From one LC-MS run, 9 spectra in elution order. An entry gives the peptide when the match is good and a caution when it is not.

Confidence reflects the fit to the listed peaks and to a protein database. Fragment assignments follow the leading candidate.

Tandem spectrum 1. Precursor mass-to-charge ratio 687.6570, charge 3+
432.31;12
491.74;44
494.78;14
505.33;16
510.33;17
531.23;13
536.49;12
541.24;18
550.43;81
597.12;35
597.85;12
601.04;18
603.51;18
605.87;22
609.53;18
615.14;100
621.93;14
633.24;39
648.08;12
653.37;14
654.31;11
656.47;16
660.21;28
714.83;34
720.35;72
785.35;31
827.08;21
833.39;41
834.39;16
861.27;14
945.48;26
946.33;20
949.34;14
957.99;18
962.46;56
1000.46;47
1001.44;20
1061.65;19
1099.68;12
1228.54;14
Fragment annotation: y(5)+ (633.24) | y(6)+ (720.35) | y(7)+ (833.39) | y(8)+ (962.46) | y(9)+ (1061.65) | y(9)++ (531.23) | b(5)+ (510.33) | b(7)+ (785.35) | b(9)+ (1000.46) | b(10)+ (1099.68) | b(10)++ (550.43) | b(11)+ (1228.54) | b(11)++ (615.14) | b(13)++ (714.83) | b(17)++ (957.99) | y(8)-NH3+ (945.48) | b(9)-H2O++ (491.74) | b(10)-H2O++ (541.24) | b(11)-H2O++ (605.87) | y(7)+ isotope (834.39) | y(8)-NH3+ isotope (946.33) | b(9)+ isotope (1001.44)
Peptide: (fo)-IHSGSFQSQVELSNDQEK
Match probability: 0.25

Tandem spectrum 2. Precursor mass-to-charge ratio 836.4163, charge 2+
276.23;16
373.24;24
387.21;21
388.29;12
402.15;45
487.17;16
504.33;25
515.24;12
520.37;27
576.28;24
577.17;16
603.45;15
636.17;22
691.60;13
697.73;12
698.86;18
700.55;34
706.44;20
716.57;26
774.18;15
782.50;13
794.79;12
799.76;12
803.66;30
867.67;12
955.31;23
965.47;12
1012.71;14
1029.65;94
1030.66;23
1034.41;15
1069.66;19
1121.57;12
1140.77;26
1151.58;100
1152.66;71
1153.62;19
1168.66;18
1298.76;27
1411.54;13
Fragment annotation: y(2)+ (276.23) | y(4)+ (504.33) | y(5)+ (603.45) | y(6)+ (716.57) | y(9)+ (1029.65) | y(11)++ (636.17) | y(12)++ (700.55) | b(3)+ (402.15) | b(4)+ (515.24) | b(9)+ (1069.66) | b(10)+ (1168.66) | y(3)-H2O+ (387.21) | y(9)-NH3+ (1012.71) | y(12)-H2O++ (691.60) | b(10)-NH3+ (1151.58) | a(4)+ or y(8)++ (487.17) | y(9)+ isotope (1030.66) | b(10)-NH3+ isotope (1152.66)
Peptide: C(pyrocam)EELQGQKLVVEEK
Match probability: 0.70

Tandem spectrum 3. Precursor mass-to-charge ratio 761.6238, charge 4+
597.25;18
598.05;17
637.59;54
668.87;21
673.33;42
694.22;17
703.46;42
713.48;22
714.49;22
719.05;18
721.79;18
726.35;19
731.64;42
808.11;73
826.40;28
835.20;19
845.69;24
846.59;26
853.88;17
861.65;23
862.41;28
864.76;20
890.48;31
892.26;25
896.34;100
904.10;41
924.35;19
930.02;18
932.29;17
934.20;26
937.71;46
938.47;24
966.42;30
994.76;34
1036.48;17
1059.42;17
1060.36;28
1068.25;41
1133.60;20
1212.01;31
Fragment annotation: y(6)+ (673.33) | y(9)+ (1036.48) | y(10)+ (1133.60) | y(14)++ (808.11) | y(15)++ (864.76) | y(17)++ (994.76) | y(18)++ (1068.25) | y(19)+++ (731.64) | y(21)++ (1212.01) | y(23)+++ (896.34) | b(18)+++ (703.46) | b(15)++ or b(8)-NH3+ (892.26) | y(8)+ or y(16)++ (937.71) | y(25)+++ or b(25)+++ (966.42)
Peptide: M(ox)PITYDN(deam)GFLFIHTDKPVYTPDQSVK
Match probability: 0.45

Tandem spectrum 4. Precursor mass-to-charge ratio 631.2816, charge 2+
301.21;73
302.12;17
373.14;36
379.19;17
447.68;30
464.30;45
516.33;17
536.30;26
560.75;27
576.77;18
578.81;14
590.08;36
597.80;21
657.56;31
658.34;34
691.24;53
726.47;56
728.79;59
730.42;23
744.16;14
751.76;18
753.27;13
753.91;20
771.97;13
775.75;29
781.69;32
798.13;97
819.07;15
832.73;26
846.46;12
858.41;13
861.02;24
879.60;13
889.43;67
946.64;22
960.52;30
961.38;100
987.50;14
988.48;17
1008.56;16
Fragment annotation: y(3)+ (301.21) | y(4)+ (464.30) | y(6)+ (726.47) | y(7)+ (889.43) | y(8)+ (960.52) | b(2)+ (302.12) | b(3)+ (373.14) | b(4)+ (536.30) | b(7)+ (961.38)
Peptide: (fo)-C(cam)LAYDFYPGK
Match probability: 0.85
Calculated mass: 1260.5485 Da | Precursor error: +0.1 ppm | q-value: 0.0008

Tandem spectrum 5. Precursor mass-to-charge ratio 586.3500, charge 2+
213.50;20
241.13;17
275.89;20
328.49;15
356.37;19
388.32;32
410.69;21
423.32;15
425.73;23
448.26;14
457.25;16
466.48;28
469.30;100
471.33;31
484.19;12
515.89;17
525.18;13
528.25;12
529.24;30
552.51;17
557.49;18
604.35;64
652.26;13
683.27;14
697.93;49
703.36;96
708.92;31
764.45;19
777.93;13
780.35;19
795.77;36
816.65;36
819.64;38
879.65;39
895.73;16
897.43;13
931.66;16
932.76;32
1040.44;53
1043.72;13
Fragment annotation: y(3)+ (388.32) | y(5)+ (604.35) | y(6)+ (703.36) | y(7)+ (816.65) | y(8)+ (931.66) | y(8)++ (466.48) | y(9)++ (515.89) | b(2)+ (241.13) | b(4)+ (469.30) | b(8)+ (897.43) | y(8)-H2O++ (457.25)
Peptide: (fo)-IVDLVSELKK
Match probability: 0.85
Calculated mass: 1170.6860 Da | Precursor error: -0.5 ppm | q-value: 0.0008

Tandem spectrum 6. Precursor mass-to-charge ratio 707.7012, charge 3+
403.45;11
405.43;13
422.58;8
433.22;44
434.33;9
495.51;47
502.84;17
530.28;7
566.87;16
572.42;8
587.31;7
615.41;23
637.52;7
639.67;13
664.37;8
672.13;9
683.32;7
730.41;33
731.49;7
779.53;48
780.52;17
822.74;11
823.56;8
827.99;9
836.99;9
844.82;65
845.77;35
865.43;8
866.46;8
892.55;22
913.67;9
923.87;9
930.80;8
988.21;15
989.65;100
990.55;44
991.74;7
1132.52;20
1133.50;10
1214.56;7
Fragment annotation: y(7)+ (779.53) | y(8)+ (892.55) | y(9)+ (989.65) | y(9)++ (495.51) | y(11)++ (639.67) | y(15)++ (844.82) | b(3)+ (433.22) | b(4)+ (530.28) | b(6)+ (730.41) | b(8)++ (502.84) | b(9)+ (1132.52) | b(9)++ (566.87) | b(10)++ (615.41) | b(11)++ (672.13) | b(14)++ (822.74) | b(17)++ (988.21) | b(16)-H2O++ (913.67) | a(3)+ (405.43) | b(3)+ isotope (434.33) | b(6)+ isotope (731.49) | y(7)+ isotope (780.52) | y(9)+ isotope (990.55) | b(9)+ isotope (1133.50)
Peptide: (fo)-KIYPTVNC(cam)QPLGMISLMK
Match probability: 0.80

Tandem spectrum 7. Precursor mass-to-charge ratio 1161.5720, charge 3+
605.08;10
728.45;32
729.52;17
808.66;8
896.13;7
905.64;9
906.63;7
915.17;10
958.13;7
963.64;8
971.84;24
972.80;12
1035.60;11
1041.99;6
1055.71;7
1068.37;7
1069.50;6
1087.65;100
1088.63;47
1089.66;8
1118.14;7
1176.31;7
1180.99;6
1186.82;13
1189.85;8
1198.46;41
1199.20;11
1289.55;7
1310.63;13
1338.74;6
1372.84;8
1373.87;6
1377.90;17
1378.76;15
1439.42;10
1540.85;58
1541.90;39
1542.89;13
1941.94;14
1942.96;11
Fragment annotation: y(7)+ (728.45) | y(10)+ (1087.65) | y(11)+ (1186.82) | y(12)+ (1372.84) | y(14)+ (1540.85) | y(22)++ (1289.55) | y(25)++ (1439.42) | b(8)+ (1068.37) | b(10)+ (1310.63) | b(14)++ (915.17) | b(15)+ (1941.94) | b(15)++ (971.84) | b(17)++ (1055.71) | b(19)++ (1198.46) | b(22)++ (1377.90) | y(10)+ isotope (1088.63) | y(12)+ isotope (1373.87) | y(14)+ isotope (1541.90) | b(15)+ isotope (1942.96)
Peptide: YYYDGKDYIEFNKEIPAWVPFDPAAQITK with an M+1 precursor
Match probability: 0.85
Calculated mass: 3480.6918 Da

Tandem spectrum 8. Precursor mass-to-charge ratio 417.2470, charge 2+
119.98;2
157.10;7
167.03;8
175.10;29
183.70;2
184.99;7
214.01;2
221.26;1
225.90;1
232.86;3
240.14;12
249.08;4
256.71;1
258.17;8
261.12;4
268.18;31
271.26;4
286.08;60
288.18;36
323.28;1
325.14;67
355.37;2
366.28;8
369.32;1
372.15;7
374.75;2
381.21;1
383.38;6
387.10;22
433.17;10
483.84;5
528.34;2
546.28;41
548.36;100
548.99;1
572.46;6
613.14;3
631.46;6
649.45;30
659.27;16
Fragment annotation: y(1)+ (175.10) | y(2)+ (288.18) | y(4)+ (548.36) | y(5)+ (649.45) | y(5)++ (325.14) | b(2)+ (184.99) | b(3)+ (286.08) | b(4)+ (433.17) | b(5)+ (546.28) | b(6)+ (659.27) | b(2)-H2O+ (167.03) | b(3)-H2O+ (268.18) | b(5)-H2O+ (528.34) | a(3)+ (258.17)
Peptide: (fo)-GVTFLLR
Match probability: 0.90
Calculated mass: 832.4807 Da | Precursor error: -1.5 ppm | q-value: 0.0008

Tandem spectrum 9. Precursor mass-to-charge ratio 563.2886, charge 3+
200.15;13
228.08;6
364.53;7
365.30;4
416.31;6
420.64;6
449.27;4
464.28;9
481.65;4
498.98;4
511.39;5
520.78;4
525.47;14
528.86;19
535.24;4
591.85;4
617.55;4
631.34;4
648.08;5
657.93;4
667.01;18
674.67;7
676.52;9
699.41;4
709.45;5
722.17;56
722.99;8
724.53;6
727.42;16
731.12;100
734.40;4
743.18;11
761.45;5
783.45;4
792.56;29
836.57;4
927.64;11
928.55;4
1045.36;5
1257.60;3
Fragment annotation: y(4)+ (416.31) | y(7)+ (727.42) | y(7)++ (364.53) | y(8)++ (420.64) | y(9)+ (927.64) | y(9)++ (464.28) | y(10)++ (520.78) | y(12)++ (667.01) | y(13)++ (731.12) | b(2)+ (228.08) | b(6)+ (761.45) | b(13)++ (743.18) | y(7)-H2O+ (709.45) | y(12)-H2O++ (657.93) | y(13)-H2O++ (722.17) | b(5)-NH3+ (631.34) | b(9)-H2O++ (528.86) | b(12)-H2O++ (676.52) | a(2)+ (200.15) | y(9)+ isotope (928.55)
Peptide: NIQEYLSILTD(-h2o)PDGK
Match probability: 0.50
Other possibilities: NIQEYLSILT(-h2o)DPDGK (prob. 0.30)

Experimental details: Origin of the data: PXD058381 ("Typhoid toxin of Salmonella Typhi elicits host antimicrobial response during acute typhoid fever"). Taxon: Homo sapiens. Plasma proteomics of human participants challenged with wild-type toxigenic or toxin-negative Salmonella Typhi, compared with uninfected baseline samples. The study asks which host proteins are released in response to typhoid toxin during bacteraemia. Recorded for this sample: material: blood plasma, immunodepleted of 14 abundant proteins. Digestion protease: trypsin. Run on LTQ Orbitrap Elite, fragmented with CID. Fragment tolerance: 0.5 m/z.